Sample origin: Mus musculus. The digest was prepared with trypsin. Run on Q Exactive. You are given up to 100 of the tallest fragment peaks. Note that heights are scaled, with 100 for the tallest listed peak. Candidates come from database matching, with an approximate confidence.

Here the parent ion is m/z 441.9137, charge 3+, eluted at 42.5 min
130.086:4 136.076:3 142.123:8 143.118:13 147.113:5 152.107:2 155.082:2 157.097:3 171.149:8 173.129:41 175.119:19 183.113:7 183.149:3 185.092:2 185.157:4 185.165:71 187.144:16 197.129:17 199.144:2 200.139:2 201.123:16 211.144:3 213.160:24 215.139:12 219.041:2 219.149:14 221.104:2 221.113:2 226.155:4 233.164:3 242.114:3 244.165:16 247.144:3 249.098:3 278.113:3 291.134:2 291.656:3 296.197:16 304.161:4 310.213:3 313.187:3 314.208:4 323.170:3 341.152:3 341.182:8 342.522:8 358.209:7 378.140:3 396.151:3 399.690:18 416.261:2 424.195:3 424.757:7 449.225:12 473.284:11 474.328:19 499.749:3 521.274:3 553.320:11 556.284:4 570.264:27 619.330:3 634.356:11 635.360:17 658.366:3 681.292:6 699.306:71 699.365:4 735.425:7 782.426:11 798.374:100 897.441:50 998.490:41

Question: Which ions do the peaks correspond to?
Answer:
175.12	y1 +R
304.16	y2 +E
221.11	y3 2+ +H
570.26	y4 +E
699.31	y5 +E
798.37	y6 +V
399.69	y6 2+
897.44	y7 +V
449.23	y7 2+
998.49	y8 +T
499.75	y8 2+
213.16	b2 +IV
424.20	y3-NH3
681.29	y5-H2O
341.15	y5-H2O 2+
185.17	a2
171.15	VV-CO internal
173.13	TV-CO internal
183.11	TV-H2O internal
187.14	IT-CO internal
197.13	IT-H2O internal
199.14	VV internal
201.12	TV internal
215.14	IT internal
296.20	VIT-H2O internal
314.21	VIT internal
378.14	EEH-H2O internal
396.15	EEH internal

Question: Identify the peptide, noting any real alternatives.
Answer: IVITVVEEHER
Estimated confidence: 99%

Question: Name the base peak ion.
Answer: The signal at m/z 798.374 is annotated y6: the last 6 residues (VEEHER), charge 1+.

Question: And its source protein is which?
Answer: Plectin (Plec, Q9QXS1), residues 3102 to 3112.

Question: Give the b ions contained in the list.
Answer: b2.